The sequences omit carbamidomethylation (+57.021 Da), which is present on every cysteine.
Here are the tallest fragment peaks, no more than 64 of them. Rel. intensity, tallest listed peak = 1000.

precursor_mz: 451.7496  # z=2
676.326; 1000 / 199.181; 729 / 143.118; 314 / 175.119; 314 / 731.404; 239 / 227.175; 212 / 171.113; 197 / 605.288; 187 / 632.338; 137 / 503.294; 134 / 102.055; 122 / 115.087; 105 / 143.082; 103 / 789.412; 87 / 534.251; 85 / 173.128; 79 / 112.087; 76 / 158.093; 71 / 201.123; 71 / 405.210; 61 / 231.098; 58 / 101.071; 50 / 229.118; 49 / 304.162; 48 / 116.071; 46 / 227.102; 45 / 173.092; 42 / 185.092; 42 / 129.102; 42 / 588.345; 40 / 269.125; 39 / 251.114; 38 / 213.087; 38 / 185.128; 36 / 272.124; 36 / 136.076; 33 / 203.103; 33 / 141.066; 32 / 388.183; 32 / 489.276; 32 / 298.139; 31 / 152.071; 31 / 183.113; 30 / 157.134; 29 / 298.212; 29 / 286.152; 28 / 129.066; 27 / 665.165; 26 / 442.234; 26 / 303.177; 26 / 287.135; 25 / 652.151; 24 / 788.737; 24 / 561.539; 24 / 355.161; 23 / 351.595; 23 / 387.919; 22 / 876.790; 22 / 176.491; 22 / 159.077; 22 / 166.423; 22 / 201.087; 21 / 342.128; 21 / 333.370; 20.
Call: LIAAETER
Confidence: 99%
Elemental formula: C38H67N11O14
Error: -2.5 ppm
Intensity explained: 63%
Protein match: Major antigen (Bma-lfi-1.2, A0A4E9EQ38)
Protein positions: 1375-1382
Organism: Brugia malayi
Measured neutral mass: 901.485 Da
Residues the ladder does not order: none
Marked peaks: 102.055 E immonium | 112.087 R-NH3 immonium | 115.087 internal-AA-CO | 143.082 internal-AA | 157.134 internal-IA-CO | 158.093 y1-NH3 | 173.092 internal-AE-CO | 175.119 y1 | 185.128 internal-IA | 199.181 a2 | 201.087 internal-AE | 203.103 internal-ET-CO | 213.087 internal-ET-H2O | 227.175 b2 | 231.098 internal-ET | 272.124 internal-AAE | 286.152 y2-H2O | 287.135 y2-NH3 | 298.212 b3 | 304.162 y2 | 388.183 y3-NH3 | 405.210 y3 | 534.251 y4 | 605.288 y5 | 676.326 y6 | 789.412 y7

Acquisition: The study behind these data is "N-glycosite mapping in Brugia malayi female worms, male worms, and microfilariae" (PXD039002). Species: Brugia malayi. Experimental condition: material: whole worms; time: adult male; treatment: PNGase F deglycosylation in 18O water; extract: total tryptic peptides (no enrichment). Proteolysis was carried out with trypsin. The data come from Q Exactive.